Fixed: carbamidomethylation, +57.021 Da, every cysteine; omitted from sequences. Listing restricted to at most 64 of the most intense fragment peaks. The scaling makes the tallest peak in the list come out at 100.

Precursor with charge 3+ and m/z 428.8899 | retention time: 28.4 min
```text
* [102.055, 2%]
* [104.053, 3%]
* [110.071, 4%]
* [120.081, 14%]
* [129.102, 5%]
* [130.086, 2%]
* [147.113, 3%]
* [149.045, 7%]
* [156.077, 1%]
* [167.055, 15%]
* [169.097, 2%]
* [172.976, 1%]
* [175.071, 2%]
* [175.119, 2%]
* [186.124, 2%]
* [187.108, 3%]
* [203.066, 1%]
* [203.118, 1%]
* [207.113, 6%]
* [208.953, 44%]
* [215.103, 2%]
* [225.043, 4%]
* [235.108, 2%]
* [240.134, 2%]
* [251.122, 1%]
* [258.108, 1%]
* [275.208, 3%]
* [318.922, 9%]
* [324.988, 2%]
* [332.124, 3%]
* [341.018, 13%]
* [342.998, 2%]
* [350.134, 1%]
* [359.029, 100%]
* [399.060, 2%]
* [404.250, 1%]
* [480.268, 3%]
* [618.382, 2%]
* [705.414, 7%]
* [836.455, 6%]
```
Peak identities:
y1	147.113
y2	275.208
y3	404.250
y5	618.382
y6	705.414
y7	836.455
b2	215.103
y1-H2O	129.102
y1-NH3	130.086
a2	187.108
Imm-E	102.055
Imm-M	104.053
Imm-F	120.081
What it could be:
  VN[Deamidated]SFMSTLEKK [90%]
Modifications: deamidation on N2
Molecular formula: C56H93N13O19S
Error: +3.7 ppm
Explained intensity: 18%
Bonds covered: 7 of 10
Protein match: Apolipoprotein A-IV (Apoa4, P06728)
Residues: 351-361
Protein's organism: Mus musculus
Order not shown by the fragments: V1-N2, S3-F4, T7-L8

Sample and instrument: Sample: Mus musculus. Conditions of this sample: material: blood plasma. The enzyme used for digestion was trypsin. Which fragmentation method? HCD.